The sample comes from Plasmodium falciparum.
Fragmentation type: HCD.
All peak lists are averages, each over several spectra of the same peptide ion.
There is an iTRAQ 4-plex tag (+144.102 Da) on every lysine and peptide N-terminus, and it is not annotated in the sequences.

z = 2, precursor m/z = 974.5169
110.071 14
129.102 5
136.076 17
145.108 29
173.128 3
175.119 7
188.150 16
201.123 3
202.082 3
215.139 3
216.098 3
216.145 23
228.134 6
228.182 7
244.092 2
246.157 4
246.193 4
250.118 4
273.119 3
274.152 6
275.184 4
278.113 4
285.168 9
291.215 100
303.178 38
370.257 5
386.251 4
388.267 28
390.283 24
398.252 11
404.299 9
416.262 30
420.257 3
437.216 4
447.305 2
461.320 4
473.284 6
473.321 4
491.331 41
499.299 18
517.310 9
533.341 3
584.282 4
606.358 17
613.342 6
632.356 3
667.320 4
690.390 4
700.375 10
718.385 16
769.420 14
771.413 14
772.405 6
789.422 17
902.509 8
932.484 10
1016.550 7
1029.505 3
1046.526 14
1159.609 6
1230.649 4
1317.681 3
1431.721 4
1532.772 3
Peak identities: 136.076 = Imm-Y, 145.108 = cleaved tag, 173.128 = SI-CO internal, 188.150 = a1+, 201.123 = SI internal, 202.082 = NS internal, 215.139 = IT internal, 216.098 = TN internal, 216.145 = b1+, 228.134 = IN internal, 250.118 = NY-CO internal, 273.119 = NSA internal, 275.184 = a2+, 278.113 = NY internal, 285.168 = b2-H2O+, 291.215 = y1+, 303.178 = b2+, 388.267 = a3+, 390.283 = y2+, 398.252 = b3-H2O+, 416.262 = b3+, 473.321 = y3-H2O+, 491.331 = y3+, 499.299 = b4-H2O+, 517.310 = b4+, 606.358 = y4+, 613.342 = b5-H2O+, 690.390 = a6+, 700.375 = b6-H2O+, 718.385 = b6+, 769.420 = y5+, 771.413 = b7-H2O+, 772.405 = b7-H2O+ isotope, 789.422 = b7+, 902.509 = b8+, 932.484 = y6+, 1016.550 = b9+, 1029.505 = y7-NH3+, 1046.526 = y7+, 1159.609 = y8+, 1230.649 = y9+, 1317.681 = y10+, 1431.721 = y11+, 1532.772 = y12+
First choice: ASITNSAINYYDTVK (confident)
PTMs: only the fixed ones; Monoisotopic mass: 1947.0193 Da; Matched intensity: 86%; Bonds covered: 14 of 14